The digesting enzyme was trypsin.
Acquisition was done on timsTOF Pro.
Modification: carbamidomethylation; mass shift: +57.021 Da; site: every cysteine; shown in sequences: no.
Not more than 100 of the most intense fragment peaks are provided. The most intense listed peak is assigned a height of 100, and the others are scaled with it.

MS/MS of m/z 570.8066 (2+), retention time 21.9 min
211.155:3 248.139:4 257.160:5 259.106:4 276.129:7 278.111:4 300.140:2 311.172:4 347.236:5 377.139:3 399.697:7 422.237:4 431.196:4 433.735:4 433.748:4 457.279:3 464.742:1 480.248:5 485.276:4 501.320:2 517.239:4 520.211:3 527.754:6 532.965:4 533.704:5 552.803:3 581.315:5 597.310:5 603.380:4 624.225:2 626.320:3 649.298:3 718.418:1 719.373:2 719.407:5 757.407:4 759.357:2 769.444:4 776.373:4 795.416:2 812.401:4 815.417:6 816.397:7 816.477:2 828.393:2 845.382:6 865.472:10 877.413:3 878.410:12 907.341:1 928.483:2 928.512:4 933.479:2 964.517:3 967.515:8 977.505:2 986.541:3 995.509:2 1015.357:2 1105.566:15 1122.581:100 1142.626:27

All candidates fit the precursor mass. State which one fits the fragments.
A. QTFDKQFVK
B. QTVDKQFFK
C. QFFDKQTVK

C
b and y ions that find a matching peak: 0 for A, 0 for B and 5 for C.

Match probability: 99%
Fragment matches: 248.139: a2 | 259.106: b2-NH3 | 276.129: b2 | 347.236: y3 | 457.279: y4-H2O | 520.211: b4-H2O | 603.380: y5 | 649.298: b5-NH3 | 718.418: y6 | 776.373: b6-H2O | 865.472: y7 | 877.413: b7-H2O | 878.410: b7-NH3 | 995.509: y8-NH3